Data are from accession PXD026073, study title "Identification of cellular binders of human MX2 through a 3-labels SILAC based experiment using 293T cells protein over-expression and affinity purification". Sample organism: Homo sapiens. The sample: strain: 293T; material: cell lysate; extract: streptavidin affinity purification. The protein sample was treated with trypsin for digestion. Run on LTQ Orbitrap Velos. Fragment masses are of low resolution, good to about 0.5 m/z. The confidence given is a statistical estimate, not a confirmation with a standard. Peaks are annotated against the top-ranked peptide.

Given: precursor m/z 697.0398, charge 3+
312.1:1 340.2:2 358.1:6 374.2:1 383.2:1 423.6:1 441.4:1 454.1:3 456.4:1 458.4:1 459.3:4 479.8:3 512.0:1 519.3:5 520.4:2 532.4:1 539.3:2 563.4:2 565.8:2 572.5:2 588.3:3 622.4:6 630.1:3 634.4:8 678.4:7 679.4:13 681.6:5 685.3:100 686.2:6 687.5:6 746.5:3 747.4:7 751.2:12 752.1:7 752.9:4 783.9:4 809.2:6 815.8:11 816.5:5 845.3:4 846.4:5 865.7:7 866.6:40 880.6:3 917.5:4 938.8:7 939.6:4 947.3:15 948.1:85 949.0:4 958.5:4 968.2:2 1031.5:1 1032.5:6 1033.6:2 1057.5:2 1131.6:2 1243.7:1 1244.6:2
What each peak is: 519.3 y4+; 634.4 y5+; 747.4 y6+; 846.4 y7+; 917.5 y8+; 1032.5 y9+; 1131.6 y10+; 687.5 y12++; 751.2 y14++; 815.8 y15++; 866.6 y16++; 948.1 y17++; 358.1 b3+; 588.3 b5+; 845.3 b8+; 958.5 b9+; 479.8 b9++; 1057.5 b10+; 622.4 b12++; 968.2 b18++; 679.4 y12-NH3++; 340.2 b3-H2O+; 520.4 y4+ 13C; 1033.6 y9+ 13C
Likeliest peptide: GHYTEGAELVDAVLDVVR(+10)K(+8), 0.99
Molecular formula: C79[13C]12H147N19[15N]6O30 | Calculated mass: 2088.0970 Da | Matched intensity: 52% | Bonds covered: 14 of 18 | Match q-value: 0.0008 | Order taken from the database: G1-H2, G6-A7, V16-R18